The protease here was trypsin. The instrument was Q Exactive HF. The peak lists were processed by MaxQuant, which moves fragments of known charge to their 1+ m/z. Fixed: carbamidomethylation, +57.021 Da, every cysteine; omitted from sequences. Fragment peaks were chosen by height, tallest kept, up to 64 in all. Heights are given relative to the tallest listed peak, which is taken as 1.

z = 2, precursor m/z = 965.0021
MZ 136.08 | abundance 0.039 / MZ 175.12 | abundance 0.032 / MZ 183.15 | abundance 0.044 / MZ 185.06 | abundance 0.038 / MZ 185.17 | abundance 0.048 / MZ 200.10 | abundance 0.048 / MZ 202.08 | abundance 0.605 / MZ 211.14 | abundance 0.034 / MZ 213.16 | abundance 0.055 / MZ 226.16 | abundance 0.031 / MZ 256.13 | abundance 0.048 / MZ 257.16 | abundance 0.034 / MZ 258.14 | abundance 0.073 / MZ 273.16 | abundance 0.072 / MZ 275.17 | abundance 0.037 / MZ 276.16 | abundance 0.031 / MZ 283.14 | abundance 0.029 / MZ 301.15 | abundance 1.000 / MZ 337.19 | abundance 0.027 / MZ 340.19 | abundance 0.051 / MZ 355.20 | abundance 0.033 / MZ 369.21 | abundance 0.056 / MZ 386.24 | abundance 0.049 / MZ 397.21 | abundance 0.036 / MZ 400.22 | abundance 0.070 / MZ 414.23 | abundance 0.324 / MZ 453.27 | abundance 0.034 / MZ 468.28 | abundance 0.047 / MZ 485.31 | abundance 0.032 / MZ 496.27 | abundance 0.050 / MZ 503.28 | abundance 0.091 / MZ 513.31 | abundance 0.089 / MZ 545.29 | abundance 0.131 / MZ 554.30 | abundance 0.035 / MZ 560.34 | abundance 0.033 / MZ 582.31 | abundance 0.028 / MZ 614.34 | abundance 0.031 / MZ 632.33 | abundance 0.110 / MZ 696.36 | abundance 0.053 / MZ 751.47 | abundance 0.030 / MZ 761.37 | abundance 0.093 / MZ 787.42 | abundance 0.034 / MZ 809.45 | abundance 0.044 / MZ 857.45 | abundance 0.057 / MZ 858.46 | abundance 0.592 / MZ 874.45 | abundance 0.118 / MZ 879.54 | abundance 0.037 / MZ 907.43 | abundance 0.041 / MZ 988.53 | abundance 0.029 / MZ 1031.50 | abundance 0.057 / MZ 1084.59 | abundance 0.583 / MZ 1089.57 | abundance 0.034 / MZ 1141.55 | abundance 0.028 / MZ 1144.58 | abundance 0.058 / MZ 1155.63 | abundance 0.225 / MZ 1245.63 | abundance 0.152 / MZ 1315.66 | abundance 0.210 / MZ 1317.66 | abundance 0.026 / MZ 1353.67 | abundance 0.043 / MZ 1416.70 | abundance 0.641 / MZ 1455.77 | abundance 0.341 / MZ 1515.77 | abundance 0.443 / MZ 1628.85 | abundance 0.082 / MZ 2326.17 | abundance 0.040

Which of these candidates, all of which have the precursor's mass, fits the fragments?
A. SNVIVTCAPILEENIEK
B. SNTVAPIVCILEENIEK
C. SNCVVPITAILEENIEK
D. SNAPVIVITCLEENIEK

Choice A, SNVIVTCAPILEENIEK.

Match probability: 0.99
Marked peaks: y2 +EK (276.16) | y4 +NI (503.28) | y5 +E (632.33) | y6 +E (761.37) | y7 +L (874.45) | y9 +PI (1084.59) | y10 +A (1155.63) | y11 +C (1315.66) | y12 +T (1416.70) | y13 +V (1515.77) | y14 +I (1628.85) | b2 +SN (202.08) | b3 +V (301.15) | b4 +I (414.23) | b5 +V (513.31) | b6 +T (614.34) | y2-H2O (258.14) | b2-NH3 (185.06) | b3-H2O (283.14) | b4-NH3 (397.21) | b5-NH3 (496.27) | a3 (273.16) | a4 (386.24) | a5 (485.31) | internal PI-CO (183.15) | internal VI-CO (185.17) | internal PI (211.14) | internal VI (213.16) | internal PILE (453.27) | internal PILEE (582.31) | internal PILEEN (696.36)